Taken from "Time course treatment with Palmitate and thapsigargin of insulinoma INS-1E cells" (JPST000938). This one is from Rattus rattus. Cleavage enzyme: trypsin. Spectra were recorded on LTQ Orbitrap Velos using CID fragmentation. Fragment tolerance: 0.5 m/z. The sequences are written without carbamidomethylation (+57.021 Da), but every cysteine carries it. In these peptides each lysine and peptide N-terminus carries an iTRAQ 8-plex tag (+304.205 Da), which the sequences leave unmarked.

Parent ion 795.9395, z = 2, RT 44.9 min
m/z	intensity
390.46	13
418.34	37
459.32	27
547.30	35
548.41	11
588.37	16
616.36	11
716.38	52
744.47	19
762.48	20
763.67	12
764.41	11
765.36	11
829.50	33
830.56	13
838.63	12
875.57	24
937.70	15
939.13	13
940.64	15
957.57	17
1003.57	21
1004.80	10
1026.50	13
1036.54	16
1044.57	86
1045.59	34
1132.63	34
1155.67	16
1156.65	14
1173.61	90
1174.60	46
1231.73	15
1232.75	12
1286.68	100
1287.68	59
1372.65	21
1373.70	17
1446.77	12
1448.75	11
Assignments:
459.32,y4
588.37,y5 +E
716.38,y6 +Q
829.50,y7 +L
957.57,y8 +Q
1044.57,y9 +S
1173.61,y10 +E
418.34,b1 +L
547.30,b2 +E
762.48,b4 +SQ
875.57,b5 +L
1003.57,b6 +Q
1132.63,b7 +E
1231.73,b8 +V
1026.50,y9-H2O
1155.67,y10-H2O
616.36,b3-H2O
744.47,b4-H2O
390.46,a1
548.41,b2 iso1
763.67,b4 iso1
830.56,y7 iso1
1045.59,y9 iso1
1174.60,y10 iso1
1232.75,b8 iso1
Likeliest peptide: LESQLQEVQGR 99%
Elemental formula: C60[13C]7H115N20[15N]O23; Calculated mass: 1589.8680 Da; Precursor error: -2.2 ppm; Matched intensity: 68%; From protein: Myosin heavy chain 14 (Myh14, A0A8I6A9A3); Order taken from the database: Q9-R11